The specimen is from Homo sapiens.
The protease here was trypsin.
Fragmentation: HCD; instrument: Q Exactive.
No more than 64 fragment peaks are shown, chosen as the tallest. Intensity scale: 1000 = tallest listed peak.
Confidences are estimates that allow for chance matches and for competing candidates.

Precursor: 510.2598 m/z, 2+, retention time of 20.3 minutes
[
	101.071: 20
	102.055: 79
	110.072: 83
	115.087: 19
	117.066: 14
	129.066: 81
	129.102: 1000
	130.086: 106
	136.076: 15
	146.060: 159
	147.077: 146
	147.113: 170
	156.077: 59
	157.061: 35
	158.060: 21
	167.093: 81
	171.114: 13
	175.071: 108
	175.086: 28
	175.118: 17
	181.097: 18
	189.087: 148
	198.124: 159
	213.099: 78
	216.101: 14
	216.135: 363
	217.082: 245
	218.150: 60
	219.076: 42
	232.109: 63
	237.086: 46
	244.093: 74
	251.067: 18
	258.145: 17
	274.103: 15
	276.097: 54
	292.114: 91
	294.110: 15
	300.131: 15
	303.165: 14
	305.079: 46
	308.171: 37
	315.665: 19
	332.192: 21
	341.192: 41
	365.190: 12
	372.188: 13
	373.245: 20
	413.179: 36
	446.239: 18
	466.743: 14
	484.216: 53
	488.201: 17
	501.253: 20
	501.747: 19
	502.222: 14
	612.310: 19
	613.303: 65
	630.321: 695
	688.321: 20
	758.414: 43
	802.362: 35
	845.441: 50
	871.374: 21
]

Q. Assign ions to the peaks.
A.
  147.113 y(1) +K
  218.150 y(2) +A
  332.192 y(3) +N
  446.239 y(4) +N
  630.321 y(6) +PS
  315.665 y(6)^2+
  758.414 y(7) +K
  845.441 y(8) +S
  466.743 y(9)^2+ +S
  175.071 b(2) +SS
  688.321 b(7)
  802.362 b(8) +N
  129.102 y(1)-H2O
  130.086 y(1)-NH3
  612.310 y(6)-H2O
  613.303 y(6)-NH3
  157.061 b(2)-H2O
  244.093 b(3)-H2O
  372.188 b(4)-H2O
  147.077 a(2)
  501.253 p-H2O^2+
  501.747 p-NH3^2+
  300.131 int NNA
  303.165 int SSK
  413.179 int PSNN
  484.216 int PSNNA

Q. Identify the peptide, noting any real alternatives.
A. SSSKPSNNAK [confident, 99%]